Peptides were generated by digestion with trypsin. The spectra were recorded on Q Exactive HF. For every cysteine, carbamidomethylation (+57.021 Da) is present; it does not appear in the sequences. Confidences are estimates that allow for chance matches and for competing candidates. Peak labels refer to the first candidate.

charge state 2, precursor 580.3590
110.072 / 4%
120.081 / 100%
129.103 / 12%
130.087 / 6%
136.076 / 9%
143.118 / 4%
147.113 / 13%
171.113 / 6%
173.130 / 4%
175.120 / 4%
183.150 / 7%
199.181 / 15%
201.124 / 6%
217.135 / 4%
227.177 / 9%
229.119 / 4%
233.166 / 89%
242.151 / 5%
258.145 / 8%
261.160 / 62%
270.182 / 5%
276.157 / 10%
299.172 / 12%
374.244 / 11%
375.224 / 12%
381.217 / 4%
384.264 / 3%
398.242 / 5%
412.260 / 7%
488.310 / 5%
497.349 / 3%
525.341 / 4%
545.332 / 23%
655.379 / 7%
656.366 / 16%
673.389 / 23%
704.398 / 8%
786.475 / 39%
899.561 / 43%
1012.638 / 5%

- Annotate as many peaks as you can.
  - immonium F, 120.081
- a2, 233.166
- b2, 261.160
- y8, 899.561
- y7, 786.475
- y6, 673.389
- y5, 545.332
- y6-17, 656.366
- internal-LL-28, 199.181
- y1, 147.113
- y3, 375.224
- y1-18, 129.103
- internal-LQG, 299.172
- b3, 374.244
- y2, 276.157
- internal-LL, 227.177
- y2-18, 258.145
- b6-17, 655.379
- internal-LLQG, 412.260
- y1-17, 130.087
- internal-VE-28, 201.124
- internal-GL, 171.113
- internal-LQ, 242.151
- internal-GLV, 270.182
- internal-QGLV, 398.242
- y4, 488.310
- y9, 1012.638
- internal-VE, 229.119
- internal-GL-28, 143.118

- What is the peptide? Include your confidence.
  FLLLQGLVEK
Confidence: 0.99

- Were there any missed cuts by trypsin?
  None were missed.

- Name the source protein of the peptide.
  U3 small nucleolar RNA-associated protein 15 homolog (UTP15, Q8TED0), residues 463 to 472.

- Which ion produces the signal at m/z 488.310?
  Peak at m/z 488.310, assigned y4: the last 4 residues (LVEK), charge 1+.